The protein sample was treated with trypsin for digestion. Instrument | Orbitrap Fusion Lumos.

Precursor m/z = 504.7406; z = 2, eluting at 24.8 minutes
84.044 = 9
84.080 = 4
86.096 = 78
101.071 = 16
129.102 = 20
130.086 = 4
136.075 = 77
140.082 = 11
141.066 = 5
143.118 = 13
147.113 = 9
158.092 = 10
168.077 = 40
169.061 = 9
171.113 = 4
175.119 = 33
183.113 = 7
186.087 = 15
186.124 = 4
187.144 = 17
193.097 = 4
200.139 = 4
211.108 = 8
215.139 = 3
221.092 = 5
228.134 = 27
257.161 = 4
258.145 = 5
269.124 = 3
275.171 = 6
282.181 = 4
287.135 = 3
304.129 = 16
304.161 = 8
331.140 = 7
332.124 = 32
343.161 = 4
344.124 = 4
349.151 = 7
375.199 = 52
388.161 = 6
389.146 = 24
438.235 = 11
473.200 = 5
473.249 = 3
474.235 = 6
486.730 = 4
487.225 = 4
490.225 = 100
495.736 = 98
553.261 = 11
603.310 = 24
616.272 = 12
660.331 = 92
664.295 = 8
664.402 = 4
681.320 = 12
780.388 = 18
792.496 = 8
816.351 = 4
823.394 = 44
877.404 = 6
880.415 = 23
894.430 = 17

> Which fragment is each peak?
175.119 [y1] | 304.161 [y2] | 375.199 [y3] | 490.225 [y4] | 603.310 [y5] | 660.331 [y6] | 823.394 [y7] | 880.415 [y8] | 186.087 [b2] | 349.151 [b3] | 287.135 [y2-NH3] | 473.200 [y4-NH3] | 168.077 [b2-H2O] | 169.061 [b2-NH3] | 331.140 [b3-H2O] | 332.124 [b3-NH3] | 388.161 [b4-H2O] | 389.146 [b4-NH3] | 616.272 [b6-H2O] | 816.351 [b8-H2O] | 101.071 [a1] | 158.092 [a2] | 495.736 [parent-H2O 2+] | 143.118 [GI-CO internal] | 171.113 [GI internal] | 193.097 [GY-CO internal] | 221.092 [GY internal] | 84.044 [imm(E-H2O)] | 86.096 [imm(L/I)] | 136.075 [imm(Y)]

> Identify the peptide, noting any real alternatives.
1. QGYGIDAER (99%)
Probably co-isolated: INVQDYQK (2+), giving 147.113 [y1] | 228.134 [b2] | 275.171 [y2] | 438.235 [y3] | 553.261 [y4] | 681.320 [y5] | 780.388 [y6] | 894.430 [y7]